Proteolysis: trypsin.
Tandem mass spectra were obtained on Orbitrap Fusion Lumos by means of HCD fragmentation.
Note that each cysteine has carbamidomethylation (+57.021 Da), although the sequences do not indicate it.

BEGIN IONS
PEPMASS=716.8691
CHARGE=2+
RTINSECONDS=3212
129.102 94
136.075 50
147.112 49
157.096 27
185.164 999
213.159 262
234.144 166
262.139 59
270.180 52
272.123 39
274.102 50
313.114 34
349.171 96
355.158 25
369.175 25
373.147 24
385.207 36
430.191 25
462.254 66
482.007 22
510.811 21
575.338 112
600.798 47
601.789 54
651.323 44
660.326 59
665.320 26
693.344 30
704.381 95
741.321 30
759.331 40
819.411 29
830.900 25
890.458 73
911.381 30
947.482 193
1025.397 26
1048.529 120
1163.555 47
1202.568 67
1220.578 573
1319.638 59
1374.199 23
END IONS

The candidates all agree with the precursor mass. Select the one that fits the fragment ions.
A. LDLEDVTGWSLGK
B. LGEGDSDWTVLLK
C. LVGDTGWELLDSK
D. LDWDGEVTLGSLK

C = LVGDTGWELLDSK.

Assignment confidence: near certain, 99%
Peak labels:
* 129.102 = y(1)-H2O
* 147.112 = y(1)
* 157.096 = int VG
* 185.164 = a(2)
* 213.159 = b(2)
* 234.144 = y(2)
* 270.180 = b(3)
* 272.123 = int VGD
* 274.102 = int GDT
* 349.171 = y(3)
* 373.147 = int GWE
* 385.207 = b(4)
* 462.254 = y(4)
* 575.338 = y(5)
* 601.789 = y(11)-H2O++
* 651.323 = y(12)-H2O++
* 660.326 = y(12)++
* 704.381 = y(6)
* 890.458 = y(7)
* 947.482 = y(8)
* 1048.529 = y(9)
* 1163.555 = y(10)
* 1202.568 = y(11)-H2O
* 1220.578 = y(11)
* 1319.638 = y(12)